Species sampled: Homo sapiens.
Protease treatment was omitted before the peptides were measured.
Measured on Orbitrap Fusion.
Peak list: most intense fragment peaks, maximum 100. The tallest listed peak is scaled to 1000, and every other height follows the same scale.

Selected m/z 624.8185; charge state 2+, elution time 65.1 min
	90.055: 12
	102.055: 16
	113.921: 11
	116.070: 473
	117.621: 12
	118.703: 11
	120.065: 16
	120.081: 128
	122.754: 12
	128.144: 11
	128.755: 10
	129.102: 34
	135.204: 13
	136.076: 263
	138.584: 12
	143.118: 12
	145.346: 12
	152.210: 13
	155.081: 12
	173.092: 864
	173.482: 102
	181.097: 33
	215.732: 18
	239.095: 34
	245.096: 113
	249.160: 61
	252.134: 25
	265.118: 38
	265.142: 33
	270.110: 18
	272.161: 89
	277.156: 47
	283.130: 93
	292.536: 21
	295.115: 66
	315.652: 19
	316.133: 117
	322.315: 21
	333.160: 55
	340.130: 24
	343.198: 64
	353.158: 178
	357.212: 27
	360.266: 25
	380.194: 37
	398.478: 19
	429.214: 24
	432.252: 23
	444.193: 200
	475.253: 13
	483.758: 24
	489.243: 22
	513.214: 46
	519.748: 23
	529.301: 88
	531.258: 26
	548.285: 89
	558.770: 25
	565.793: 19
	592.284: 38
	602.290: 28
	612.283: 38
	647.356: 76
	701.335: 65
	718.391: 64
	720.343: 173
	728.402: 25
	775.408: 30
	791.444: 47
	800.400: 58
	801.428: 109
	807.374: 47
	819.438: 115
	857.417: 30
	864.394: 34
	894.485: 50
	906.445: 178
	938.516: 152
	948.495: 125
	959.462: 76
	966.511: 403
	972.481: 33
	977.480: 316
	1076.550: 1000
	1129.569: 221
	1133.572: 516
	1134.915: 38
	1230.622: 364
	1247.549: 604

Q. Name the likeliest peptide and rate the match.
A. YLPM[Oxidation]AQSVAVGP - firm, 99%

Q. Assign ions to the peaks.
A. 1076.550 b10, 173.092 y2, 1133.572 b11, 116.070 y1, 977.480 b9, 136.076 imm. Y, 444.193 PM[Oxidation]AQ internal, 906.445 b8, 720.343 b6, 316.133 PM[Oxidation]A internal, 245.096 PM[Oxidation] internal, 272.161 y3, 529.301 y6, 959.462 b9-H2O, 343.198 y4, 249.160 a2, 807.374 b7, 277.156 b2, 592.284 b5, 972.481 y10, 857.417 y9-H2O, 357.212 SVAV internal, 728.402 y8, 155.081 y2-H2O